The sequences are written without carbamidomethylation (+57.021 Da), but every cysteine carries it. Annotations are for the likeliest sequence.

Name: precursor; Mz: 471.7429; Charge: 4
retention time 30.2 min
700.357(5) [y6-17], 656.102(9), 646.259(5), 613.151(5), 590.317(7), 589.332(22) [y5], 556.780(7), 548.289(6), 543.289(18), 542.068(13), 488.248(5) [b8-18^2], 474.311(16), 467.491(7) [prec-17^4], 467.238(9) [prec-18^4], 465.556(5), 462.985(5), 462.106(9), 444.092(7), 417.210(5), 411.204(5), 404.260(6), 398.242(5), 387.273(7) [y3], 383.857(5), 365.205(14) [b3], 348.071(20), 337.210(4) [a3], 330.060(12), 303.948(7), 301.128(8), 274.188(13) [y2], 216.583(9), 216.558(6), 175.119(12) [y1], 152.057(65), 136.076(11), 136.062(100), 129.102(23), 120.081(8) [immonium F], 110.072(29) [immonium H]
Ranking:
  RAHHTDKFSSQDSIVR 0.90
Mods: none; Formula: C79H126N28O26; Calculated mass: 1882.9398 Da; Measured neutral mass: 1882.942 Da; Residues whose order the peaks leave open: R1-H3, H4-Q11, D12-S13

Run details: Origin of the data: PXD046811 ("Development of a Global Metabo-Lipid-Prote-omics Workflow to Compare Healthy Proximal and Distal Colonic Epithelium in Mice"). Sample source (organism): Mus musculus. Conditions of this sample: genotype: wild type; health: healthy. The protease here was trypsin. Spectra from Q Exactive HF-X, fragmentation method HCD.